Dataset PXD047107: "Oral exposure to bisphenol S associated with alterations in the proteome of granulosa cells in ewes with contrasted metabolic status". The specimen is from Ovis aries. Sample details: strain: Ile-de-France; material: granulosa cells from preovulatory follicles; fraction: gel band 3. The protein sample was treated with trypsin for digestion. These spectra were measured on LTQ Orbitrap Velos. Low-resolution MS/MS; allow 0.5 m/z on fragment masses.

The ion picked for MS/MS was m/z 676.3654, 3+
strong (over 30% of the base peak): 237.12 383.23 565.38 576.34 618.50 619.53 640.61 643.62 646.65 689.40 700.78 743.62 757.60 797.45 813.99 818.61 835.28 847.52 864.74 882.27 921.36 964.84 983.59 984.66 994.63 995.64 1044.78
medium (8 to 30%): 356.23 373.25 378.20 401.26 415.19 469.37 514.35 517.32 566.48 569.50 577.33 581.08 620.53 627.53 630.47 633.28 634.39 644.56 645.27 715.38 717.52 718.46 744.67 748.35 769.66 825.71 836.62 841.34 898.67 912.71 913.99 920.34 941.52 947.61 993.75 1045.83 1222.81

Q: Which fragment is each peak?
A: y5 (576.34), y6 (689.40), y7 (818.61), y8 (947.61), y9 (1044.78), y12^2 (700.78), y13^2 (757.60), y15^2 (864.74), y16^2 (921.36), y17^2 (964.84), y17^3 (643.62), b4 (415.19), b5 (514.35), b7^2 (383.23), b9 (983.59), b13-18^2 (717.52), b7-17 or y13-18^2 (748.35), y5+i (577.33), b9+i (984.66), y9+i (1045.83)

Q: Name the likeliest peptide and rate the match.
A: VSLDVNHFAPEELTVKTK (0.99)

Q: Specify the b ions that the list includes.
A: b4, b5, b7 and b9.

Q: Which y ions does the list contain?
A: y5, y6, y7, y8, y9, y12, y13, y15, y16 and y17.